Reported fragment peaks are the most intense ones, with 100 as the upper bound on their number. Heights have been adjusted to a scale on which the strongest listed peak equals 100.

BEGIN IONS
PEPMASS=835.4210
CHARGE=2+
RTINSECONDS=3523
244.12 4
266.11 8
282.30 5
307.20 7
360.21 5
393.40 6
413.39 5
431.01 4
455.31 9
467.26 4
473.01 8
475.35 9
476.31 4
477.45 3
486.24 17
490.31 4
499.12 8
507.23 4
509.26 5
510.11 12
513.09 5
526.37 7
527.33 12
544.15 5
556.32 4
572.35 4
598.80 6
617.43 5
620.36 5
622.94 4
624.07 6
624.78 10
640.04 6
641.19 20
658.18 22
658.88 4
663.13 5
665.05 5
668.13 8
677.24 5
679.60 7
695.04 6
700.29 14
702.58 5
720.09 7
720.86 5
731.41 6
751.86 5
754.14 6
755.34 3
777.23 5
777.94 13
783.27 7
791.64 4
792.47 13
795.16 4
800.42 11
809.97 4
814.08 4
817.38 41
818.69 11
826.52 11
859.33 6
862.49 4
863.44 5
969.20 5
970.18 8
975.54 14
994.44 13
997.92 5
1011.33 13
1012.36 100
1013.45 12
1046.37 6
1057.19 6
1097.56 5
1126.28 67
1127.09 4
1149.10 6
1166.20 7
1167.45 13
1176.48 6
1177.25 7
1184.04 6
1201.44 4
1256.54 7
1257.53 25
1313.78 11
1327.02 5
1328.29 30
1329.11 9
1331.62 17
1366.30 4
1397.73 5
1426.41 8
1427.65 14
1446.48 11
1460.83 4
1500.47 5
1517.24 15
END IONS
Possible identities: {"NQVAMNPTNTIFDAK[Label:13C(6)]": 0.99}
Precursor error: +2.3 ppm | Matched intensity: 44% | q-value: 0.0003 | Measured neutral mass: 1668.827 Da | Residues whose order the peaks leave open: N1-Q2, P7-N9, T10-I11, A14-K15
Labelled peaks: y9 at 1012.36, y10 at 1126.28, y12 at 1328.29, y11 at 1257.53, b6 at 658.18, b6-NH3 at 641.19, y4 at 486.24, b12 at 1331.62, y6 at 700.29, y13 at 1427.65, b11-NH3 at 1167.45, y9-H2O at 994.44, y9 M+1 at 1013.45, b13 at 1446.48, prec-H2O++ at 826.52, y12 M+1 at 1329.11, b9 at 970.18, b6-H2O at 640.04, b5 at 544.15, b14-NH3 at 1500.47, y10 M+1 at 1127.09

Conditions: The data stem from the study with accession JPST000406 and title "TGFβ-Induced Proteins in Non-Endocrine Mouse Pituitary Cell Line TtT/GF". Sample: Mus musculus. Enzyme: trypsin. Note that the instrument was LTQ Orbitrap. Fragment m/z values are accurate only to about 0.5.